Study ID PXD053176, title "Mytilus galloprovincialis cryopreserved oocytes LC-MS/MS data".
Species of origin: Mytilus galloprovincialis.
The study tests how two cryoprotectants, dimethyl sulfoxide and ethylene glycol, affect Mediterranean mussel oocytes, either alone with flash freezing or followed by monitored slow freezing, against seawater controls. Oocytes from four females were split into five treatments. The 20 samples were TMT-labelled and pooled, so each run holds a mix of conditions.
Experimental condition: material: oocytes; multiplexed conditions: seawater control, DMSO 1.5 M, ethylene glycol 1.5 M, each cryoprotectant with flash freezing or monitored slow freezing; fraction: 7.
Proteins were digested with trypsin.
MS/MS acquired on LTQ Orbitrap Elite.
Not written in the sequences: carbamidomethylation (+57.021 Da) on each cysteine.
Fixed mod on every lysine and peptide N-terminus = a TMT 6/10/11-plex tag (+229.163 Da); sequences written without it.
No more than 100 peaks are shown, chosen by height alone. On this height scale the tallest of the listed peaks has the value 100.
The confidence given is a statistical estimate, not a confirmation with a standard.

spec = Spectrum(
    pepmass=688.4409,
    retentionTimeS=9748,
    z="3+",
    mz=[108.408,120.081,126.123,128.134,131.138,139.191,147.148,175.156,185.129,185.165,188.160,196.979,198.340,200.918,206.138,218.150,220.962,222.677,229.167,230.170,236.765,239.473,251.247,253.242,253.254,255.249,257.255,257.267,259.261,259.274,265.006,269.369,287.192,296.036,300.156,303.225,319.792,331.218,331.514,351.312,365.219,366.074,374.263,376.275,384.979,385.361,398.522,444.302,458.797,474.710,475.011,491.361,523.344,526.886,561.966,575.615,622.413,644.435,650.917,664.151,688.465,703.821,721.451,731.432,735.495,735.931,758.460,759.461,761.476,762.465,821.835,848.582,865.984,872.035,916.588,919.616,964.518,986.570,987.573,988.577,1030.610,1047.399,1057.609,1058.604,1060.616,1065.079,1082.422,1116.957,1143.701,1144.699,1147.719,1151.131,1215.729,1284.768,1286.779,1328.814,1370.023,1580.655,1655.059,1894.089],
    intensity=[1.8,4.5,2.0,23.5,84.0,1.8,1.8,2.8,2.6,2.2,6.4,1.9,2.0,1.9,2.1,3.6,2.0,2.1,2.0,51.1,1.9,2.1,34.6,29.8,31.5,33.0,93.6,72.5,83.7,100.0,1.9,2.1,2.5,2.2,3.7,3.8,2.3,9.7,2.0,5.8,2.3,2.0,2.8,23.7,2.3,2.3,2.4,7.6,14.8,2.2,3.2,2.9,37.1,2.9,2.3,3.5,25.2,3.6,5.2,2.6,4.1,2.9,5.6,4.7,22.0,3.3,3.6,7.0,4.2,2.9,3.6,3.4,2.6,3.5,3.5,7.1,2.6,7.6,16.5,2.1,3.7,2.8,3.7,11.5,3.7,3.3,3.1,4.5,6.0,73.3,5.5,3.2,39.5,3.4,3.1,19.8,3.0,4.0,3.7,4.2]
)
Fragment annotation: 376.275 = y1 +K, 523.344 = y2 +F, 622.413 = y3 +V, 735.495 = y4 +L, 848.582 = y5 +I, 919.616 = y6 +A, 1147.719 = y8 +ID, 331.218 = b1 +T, 444.302 = b2 +I, 916.588 = b4 +KD, 458.797 = b4++, 1144.699 = b6 +ID, 1215.729 = b7 +A, 1328.814 = b8 +I, 721.451 = b9++ +L, 303.225 = a1, 300.156 = int. IDA, 120.081 = imm(F), 230.170 = intact tag, 126.123 = reporter ion, 128.134 = reporter ion, 131.138 = reporter ion
Call: TIKDIDAILVFK
Est. probability: 0.99
Other contenders: none
Chemical formula: C89[13C]12H170N17[15N]3O24
Calculated mass: 2062.3010 Da
Mass error: -0.1 ppm
Intensity explained: 40%
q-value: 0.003
Precursor neutral mass: 2062.301 Da
Peptide ends: one end was not made by the enzyme